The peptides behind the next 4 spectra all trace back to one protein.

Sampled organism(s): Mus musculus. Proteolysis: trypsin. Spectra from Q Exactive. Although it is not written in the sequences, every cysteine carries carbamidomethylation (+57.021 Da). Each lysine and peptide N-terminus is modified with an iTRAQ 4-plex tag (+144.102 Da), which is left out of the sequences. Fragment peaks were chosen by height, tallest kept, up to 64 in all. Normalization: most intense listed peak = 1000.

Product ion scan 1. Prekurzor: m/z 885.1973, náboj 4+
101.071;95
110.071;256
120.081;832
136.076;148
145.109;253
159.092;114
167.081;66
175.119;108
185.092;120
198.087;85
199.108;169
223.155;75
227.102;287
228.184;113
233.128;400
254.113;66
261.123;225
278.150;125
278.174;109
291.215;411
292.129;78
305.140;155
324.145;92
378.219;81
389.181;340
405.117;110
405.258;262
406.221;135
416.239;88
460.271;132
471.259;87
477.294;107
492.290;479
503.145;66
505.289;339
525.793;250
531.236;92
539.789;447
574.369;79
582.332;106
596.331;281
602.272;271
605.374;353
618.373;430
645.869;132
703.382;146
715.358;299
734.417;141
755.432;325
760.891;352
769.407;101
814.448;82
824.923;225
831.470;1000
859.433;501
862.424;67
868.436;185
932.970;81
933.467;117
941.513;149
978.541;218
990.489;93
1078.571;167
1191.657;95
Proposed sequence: FNVLHWHIVDDQSFPYQSTTFPELSNK [firm]
What each peak is: 291.215 (y1 +K), 405.258 (y2 +N), 492.290 (y3 +S), 605.374 (y4 +L), 734.417 (y5 +E), 831.470 (y6 +P), 416.239 (y6 2+), 978.541 (y7 +F), 406.221 (b2 +FN), 505.289 (b3 +V), 618.373 (b4 +L), 755.432 (b5 +H), 378.219 (b5 2+), 941.513 (b6 +W), 471.259 (b6 2+), 1078.571 (b7 +H), 539.789 (b7 2+), 1191.657 (b8 +I), 596.331 (b8 2+), 645.869 (b9 2+ +V), 703.382 (b10 2+ +D), 760.891 (b11 2+ +D), 824.923 (b12 2+ +Q), 868.436 (b13 2+ +S), 990.489 (b15 2+ +FP), 814.448 (y6-NH3), 859.433 (b13-H2O 2+), 932.970 (b14-H2O 2+), 933.467 (b14-NH3 2+), 477.294 (a3), 199.108 (internal PE-CO), 227.102 (internal PE), 233.128 (internal PY-CO), 261.123 (internal PY), 292.129 (internal YQ), 324.145 (internal HW), 389.181 (internal PYQ), 101.071 (Q immonium), 110.071 (H immonium), 120.081 (F immonium), 136.076 (Y immonium), 159.092 (W immonium), 145.109 (intact tag)

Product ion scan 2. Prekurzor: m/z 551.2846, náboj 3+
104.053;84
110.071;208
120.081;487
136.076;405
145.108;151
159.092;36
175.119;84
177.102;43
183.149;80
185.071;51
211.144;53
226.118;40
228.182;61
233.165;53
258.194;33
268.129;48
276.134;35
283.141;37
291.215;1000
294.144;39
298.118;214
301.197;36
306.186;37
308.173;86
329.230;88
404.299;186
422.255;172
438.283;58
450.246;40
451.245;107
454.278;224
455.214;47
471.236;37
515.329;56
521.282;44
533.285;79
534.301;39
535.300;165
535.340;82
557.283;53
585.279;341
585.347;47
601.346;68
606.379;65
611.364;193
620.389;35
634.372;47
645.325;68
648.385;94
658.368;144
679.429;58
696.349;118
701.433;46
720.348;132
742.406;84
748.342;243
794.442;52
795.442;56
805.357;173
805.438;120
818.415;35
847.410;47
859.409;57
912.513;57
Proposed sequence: YYNYVFGFYK [firm]
What each peak is: 291.215 (y1 +K), 454.278 (y2 +Y), 601.346 (y3 +F), 658.368 (y4 +G), 805.438 (y5 +F), 308.173 (b1 +Y), 471.236 (b2 +Y), 585.279 (b3 +N), 748.342 (b4 +Y), 847.410 (b5 +V), 557.283 (a3), 720.348 (a4), 120.081 (F immonium), 136.076 (Y immonium), 145.108 (intact tag)

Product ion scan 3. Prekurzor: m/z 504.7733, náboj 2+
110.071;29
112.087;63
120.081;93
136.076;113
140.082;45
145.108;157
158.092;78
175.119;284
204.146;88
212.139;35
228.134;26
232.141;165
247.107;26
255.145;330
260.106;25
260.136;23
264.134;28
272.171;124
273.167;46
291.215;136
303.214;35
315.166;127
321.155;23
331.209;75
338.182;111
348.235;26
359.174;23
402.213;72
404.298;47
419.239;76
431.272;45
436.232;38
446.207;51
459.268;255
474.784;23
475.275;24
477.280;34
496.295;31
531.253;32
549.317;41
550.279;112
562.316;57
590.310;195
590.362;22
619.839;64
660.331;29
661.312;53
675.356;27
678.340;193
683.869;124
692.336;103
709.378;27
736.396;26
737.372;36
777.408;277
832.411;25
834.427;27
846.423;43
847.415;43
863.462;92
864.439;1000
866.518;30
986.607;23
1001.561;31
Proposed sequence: SVQMFPR [firm]
What each peak is: 175.119 (y1 +R), 272.171 (y2 +P), 419.239 (y3 +F), 550.279 (y4 +M), 678.340 (y5 +Q), 777.408 (y6 +V), 232.141 (b1 +S), 331.209 (b2 +V), 459.268 (b3 +Q), 590.310 (b4 +M), 737.372 (b5 +F), 834.427 (b6 +P), 158.092 (y1-NH3), 255.145 (y2-NH3), 402.213 (y3-NH3), 661.312 (y5-NH3), 204.146 (a1), 303.214 (a2), 431.272 (a3), 562.316 (a4), 709.378 (a5), 228.134 (internal VQ), 260.106 (internal QM), 359.174 (internal VQM), 112.087 (R-NH3 immonium), 120.081 (F immonium), 145.108 (intact tag)

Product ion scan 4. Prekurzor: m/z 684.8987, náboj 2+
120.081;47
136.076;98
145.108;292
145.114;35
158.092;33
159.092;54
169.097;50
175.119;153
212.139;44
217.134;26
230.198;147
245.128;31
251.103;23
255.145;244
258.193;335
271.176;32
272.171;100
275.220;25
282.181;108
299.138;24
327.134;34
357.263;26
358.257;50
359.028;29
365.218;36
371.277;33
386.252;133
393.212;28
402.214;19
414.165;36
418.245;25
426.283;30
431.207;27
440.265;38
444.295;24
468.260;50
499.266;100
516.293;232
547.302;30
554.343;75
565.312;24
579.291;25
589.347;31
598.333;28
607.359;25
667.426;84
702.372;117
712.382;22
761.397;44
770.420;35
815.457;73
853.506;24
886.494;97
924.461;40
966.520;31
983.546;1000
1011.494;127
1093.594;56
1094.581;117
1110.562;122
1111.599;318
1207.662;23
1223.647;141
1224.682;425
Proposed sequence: LQPALWPFPR [firm]
What each peak is: 175.119 (y1 +R), 272.171 (y2 +P), 516.293 (y4 +PF), 702.372 (y5 +W), 815.457 (y6 +L), 886.494 (y7 +A), 983.546 (y8 +P), 1111.599 (y9 +Q), 258.193 (b1 +L), 386.252 (b2 +Q), 554.343 (b4 +PA), 667.426 (b5 +L), 853.506 (b6 +W), 158.092 (y1-NH3), 255.145 (y2-NH3), 402.214 (y3-NH3), 499.266 (y4-NH3), 966.520 (y8-NH3), 1094.581 (y9-NH3), 230.198 (a1), 358.257 (a2), 169.097 (internal PA), 217.134 (internal PF-CO), 245.128 (internal PF), 282.181 (internal PAL), 431.207 (internal WPF), 468.260 (internal PALW), 565.312 (internal PALWP), 712.382 (internal PALWPF), 120.081 (F immonium), 159.092 (W immonium), 145.108 (intact tag)

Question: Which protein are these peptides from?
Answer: Beta-hexosaminidase subunit beta (Hexb, P20060).

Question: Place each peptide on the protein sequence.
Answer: LQPALWPFPR (31-40), SVQMFPR (41-47), YYNYVFGFYK (80-89), FNVLHWHIVDDQSFPYQSTTFPELSNK (210-236).

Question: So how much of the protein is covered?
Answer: 54 of 536 residues, which is 10%.